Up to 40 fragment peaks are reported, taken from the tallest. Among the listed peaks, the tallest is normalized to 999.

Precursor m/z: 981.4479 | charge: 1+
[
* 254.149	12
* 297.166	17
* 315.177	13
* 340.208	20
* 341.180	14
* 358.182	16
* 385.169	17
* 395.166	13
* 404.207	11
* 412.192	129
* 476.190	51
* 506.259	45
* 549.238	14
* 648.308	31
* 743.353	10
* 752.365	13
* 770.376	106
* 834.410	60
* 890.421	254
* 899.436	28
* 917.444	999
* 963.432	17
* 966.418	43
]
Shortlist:
1. M[Oxidation]GRDPGVSF [0.90]
Modifications: oxidation on M1; Molecular formula: C41H64N12O14S; Calculated mass: 980.4386 Da; Mass error: +2.1 ppm; Matched intensity: 69%; Backbone bonds with an ion: 2 of 8; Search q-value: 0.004; Protein match: Outer kinetochore KNL1 complex subunit ZWINT (ZWINT, O95229); Protein positions: 255-263; Observed mass: 980.441 Da; Order not fixed by the main ion series: G2-D4, P5-F9
Peak identities: 297.17 b3-CH4SO | 412.19 b4-CH4SO | 476.19 b4 | 506.26 y5 | 752.37 b8-CH4SO | 834.41 y8 | 917.44 prec-CH4SO | 963.43 prec-H2O

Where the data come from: Recorded for this sample: organism: Homo sapiens infected with Mycobacterium bovis BCG; strain: THP-1; material: macrophage-like cells (PMA-differentiated); treatment: infection with BCG-GFP; extract: HLA class I-bound peptides (W6/32 immunoprecipitation); fraction: pooled odd HPLC fractions. No protease step here; the peptides were measured undigested. The instrument was Orbitrap Fusion Lumos.